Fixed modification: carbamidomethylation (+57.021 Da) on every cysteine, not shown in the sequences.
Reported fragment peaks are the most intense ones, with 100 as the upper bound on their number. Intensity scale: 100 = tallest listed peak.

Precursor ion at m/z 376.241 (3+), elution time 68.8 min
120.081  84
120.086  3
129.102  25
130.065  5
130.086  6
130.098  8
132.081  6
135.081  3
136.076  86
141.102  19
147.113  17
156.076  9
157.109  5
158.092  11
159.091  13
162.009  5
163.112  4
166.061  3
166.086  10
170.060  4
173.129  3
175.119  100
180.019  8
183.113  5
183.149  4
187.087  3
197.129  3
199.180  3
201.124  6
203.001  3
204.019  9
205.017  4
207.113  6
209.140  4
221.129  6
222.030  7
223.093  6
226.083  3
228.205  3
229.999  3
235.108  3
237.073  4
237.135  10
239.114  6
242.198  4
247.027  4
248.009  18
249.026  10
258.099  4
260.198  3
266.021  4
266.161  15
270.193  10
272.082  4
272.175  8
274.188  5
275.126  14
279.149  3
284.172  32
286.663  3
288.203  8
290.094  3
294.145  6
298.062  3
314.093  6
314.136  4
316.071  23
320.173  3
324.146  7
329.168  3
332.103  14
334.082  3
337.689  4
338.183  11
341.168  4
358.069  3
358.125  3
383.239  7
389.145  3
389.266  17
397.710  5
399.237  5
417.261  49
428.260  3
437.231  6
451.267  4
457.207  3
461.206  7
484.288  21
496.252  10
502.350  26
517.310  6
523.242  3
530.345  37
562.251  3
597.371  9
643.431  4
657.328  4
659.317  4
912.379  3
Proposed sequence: RLFLLTVHK (99%)
Formula: C54H91N15O11 | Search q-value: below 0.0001 | Protein: Tyrosine-protein kinase BTK (BTK, Q06187) | Order not fixed by the main ion series: R1-L2
Fragment matches:
- y1, 147.113
- y2, 284.172
- y3, 383.239
- y4, 484.288
- y5, 597.371
- b2, 270.193
- b3, 417.261
- b4, 530.345
- b5, 643.431
- y1-H2O, 129.102
- y1-NH3, 130.086
- y2-H2O, 266.161
- a2, 242.198
- a3, 389.266
- a4, 502.350
- int(TVH-H2O), 320.173
- int(TVH), 338.183
- int(LTVH), 451.267
- imm. F, 120.081

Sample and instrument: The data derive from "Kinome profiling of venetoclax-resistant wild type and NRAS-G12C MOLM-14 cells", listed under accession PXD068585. Organism of origin: Homo sapiens. Recorded for this sample: strain: MOLM-14; material: cells; genotype: NRAS G12C; extract: multiplexed kinase inhibitor bead enrichment. Protein cleavage by trypsin. Instrument: Q Exactive HF; fragmentation: HCD.